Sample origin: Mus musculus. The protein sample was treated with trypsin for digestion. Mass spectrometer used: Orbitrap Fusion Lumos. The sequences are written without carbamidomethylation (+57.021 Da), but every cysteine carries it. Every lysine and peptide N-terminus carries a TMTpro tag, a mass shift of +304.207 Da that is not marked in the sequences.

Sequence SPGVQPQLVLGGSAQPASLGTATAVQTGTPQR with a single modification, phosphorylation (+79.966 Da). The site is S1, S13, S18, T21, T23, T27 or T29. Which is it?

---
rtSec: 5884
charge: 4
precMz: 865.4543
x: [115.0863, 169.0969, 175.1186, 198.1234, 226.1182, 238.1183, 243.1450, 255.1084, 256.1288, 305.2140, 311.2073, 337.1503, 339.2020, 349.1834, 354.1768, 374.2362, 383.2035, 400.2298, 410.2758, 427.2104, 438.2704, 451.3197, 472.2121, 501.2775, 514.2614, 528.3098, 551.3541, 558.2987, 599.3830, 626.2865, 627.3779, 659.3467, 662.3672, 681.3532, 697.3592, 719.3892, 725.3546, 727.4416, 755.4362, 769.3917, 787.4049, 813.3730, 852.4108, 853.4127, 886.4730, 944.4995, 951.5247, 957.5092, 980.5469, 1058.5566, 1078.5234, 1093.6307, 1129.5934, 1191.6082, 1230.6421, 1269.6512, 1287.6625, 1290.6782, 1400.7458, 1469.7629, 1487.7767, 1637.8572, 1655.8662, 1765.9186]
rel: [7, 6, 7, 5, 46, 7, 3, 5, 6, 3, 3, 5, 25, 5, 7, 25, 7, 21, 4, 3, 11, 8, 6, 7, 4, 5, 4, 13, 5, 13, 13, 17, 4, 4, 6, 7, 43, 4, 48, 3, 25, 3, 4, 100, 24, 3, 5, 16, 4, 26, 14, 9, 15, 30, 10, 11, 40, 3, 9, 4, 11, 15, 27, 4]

Agreement with b4 at 725.3546, b5 at 853.4127 and b8 at 1191.6082 is found for S1 but not for S13. The assignment to S1 agrees with b4 at 725.3546, b5 at 853.4127 and b8 at 1191.6082, while the assignment to S18 does not. Agreement with b4 at 725.3546, b5 at 853.4127 and y13 at 1287.6625 is found for S1 but not for T21. S(ph)PGVQPQLVLGGSAQPASLGTATAVQTGTPQR, with S1 as the site.

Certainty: very high, 99%
Interpreted peaks: 853.41 = b5 | 755.44 = b5-H3PO4 | 226.12 = int(QP) | 725.35 = b4 | 1287.66 = y13 | 1191.61 = b8 | 1655.87 = y17 | 1058.56 = y10 | 787.40 = y7 | 339.20 = int(PQL) | 886.47 = y8 | 400.23 = y3 | 659.35 = y6 | 957.51 = y9 | 1637.86 = y17-H2O | 1129.59 = y11 | 1078.52 = b7 | 558.30 = y5 | 627.38 = b4-H3PO4 | 626.29 = b3 | 438.27 = int(PQLV) | 1269.65 = y13-H2O | 1487.78 = y15 | 1230.64 = y12 | 1400.75 = y14 | 1093.63 = b8-H3PO4 | 501.28 = y4 | 383.20 = y3-NH3 | 354.18 = int(QPQ) | 175.12 = y1 | 238.12 = int(PAS-H2O) | 256.13 = int(PAS) | 472.21 = b1 | 697.36 = a4 | 169.10 = int(PA) | 198.12 = int(QP-CO) | 528.31 = b3-H3PO4 | 980.55 = b7-H3PO4 | 551.35 = int(PQLVL) | 1469.76 = y15-H2O | 1765.92 = y18-H2O | 769.39 = y7-H2O | 305.21 = intact tag | 1290.68 = b9